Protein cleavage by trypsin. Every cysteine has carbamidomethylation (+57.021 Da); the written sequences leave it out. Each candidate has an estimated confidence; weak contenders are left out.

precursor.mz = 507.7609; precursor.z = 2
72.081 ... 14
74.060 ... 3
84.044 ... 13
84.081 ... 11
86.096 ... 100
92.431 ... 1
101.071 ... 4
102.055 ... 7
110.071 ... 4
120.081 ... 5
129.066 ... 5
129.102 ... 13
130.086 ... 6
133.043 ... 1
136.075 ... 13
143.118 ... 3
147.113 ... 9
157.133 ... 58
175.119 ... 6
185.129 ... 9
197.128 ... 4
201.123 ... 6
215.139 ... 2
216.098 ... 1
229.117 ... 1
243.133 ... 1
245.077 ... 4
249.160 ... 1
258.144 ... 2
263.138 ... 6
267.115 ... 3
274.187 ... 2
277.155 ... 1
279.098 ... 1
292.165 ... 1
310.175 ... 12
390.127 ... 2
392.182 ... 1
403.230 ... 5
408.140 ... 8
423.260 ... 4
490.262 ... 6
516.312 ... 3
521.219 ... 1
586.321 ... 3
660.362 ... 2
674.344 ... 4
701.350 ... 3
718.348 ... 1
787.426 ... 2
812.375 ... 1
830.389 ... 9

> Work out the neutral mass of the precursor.
The calculation (m/z − 1.00728) × 2 returns 1013.507 Da.

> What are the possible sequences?
- AIEDYLYK (high)

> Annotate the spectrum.
147.11 = y1 +K | 310.18 = y2 +Y | 423.26 = y3 +L | 586.32 = y4 +Y | 701.35 = y5 +D | 830.39 = y6 +E | 185.13 = b2 +AI | 129.10 = y1-H2O | 130.09 = y1-NH3 | 292.17 = y2-H2O | 812.38 = y6-H2O | 157.13 = a2 | 215.14 = int(IE-CO) | 243.13 = int(IE) | 245.08 = int(ED) | 249.16 = int(YL-CO) | 277.16 = int(YL) | 279.10 = int(DY) | 390.13 = int(EDY-H2O) | 392.18 = int(DYL) | 408.14 = int(EDY) | 84.04 = immonium E-H2O | 84.08 = immonium K-NH3 | 86.10 = immonium L/I | 102.06 = immonium E | 136.08 = immonium Y

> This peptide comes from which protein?
Sensor histidine kinase ArsS (arsS, O24972, Helicobacter pylori), residues 62 to 69.